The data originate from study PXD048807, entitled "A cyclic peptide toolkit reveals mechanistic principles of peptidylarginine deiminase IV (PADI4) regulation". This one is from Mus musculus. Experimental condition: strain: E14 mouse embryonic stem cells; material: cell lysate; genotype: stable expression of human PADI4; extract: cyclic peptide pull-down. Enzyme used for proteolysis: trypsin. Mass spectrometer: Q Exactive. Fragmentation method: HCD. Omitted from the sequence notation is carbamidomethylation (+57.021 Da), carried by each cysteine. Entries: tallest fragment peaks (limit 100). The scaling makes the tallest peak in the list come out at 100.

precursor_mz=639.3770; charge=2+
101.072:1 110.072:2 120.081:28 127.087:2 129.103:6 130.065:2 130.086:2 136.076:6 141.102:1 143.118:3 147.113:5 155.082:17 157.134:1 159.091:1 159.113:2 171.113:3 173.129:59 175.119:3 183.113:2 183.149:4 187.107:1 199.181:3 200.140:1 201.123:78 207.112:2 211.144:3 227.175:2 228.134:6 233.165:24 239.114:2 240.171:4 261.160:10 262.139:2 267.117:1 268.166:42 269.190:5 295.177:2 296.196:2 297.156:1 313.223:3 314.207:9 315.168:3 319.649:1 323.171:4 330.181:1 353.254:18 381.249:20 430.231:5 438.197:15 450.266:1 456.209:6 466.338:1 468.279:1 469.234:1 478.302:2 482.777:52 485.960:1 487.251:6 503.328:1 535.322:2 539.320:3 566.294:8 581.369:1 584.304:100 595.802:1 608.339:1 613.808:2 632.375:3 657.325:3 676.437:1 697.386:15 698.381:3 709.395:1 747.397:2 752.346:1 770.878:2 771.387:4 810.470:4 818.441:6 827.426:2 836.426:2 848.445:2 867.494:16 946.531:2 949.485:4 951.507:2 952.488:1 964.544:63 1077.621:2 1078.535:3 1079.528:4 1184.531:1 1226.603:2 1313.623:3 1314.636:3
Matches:
- SLLPGLLPGPADK, probability 0.99
Precursor error: +0.3 ppm; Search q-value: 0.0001; Neutral mass: 1276.739 Da
Identified fragments:
  584.30 y6
  201.12 b2
  964.54 y10
  173.13 a2
  482.78 y10^2+
  268.17 internal-LPG
  381.25 internal-LLPG
  155.08 internal-PG
  867.49 y9
  438.20 internal-PGPAD
  697.39 y7
  314.21 b3
  566.29 y6-H2O
  487.25 y5
  129.10 y1-H2O
  430.23 y4
  147.11 y1
  810.47 y8
  183.15 internal-LP-CO
  323.17 internal-PGPA
  199.18 internal-LL-CO
  539.32 y11^2+
  211.14 internal-LP
  171.11 internal-GL
  143.12 internal-GL-CO
  315.17 y3-H2O
  130.09 y1-NH3
  127.09 internal-PG-CO
  535.32 internal-PGLLPG
  946.53 y10-H2O
  296.20 b3-H2O
  478.30 internal-PGLLP
  1077.62 y11
  183.11 b2-H2O
  227.18 internal-LL
  262.14 y2
  581.37 b6
  450.27 b5-H2O
  676.44 b7-H2O
  469.23 y5-H2O
  468.28 b5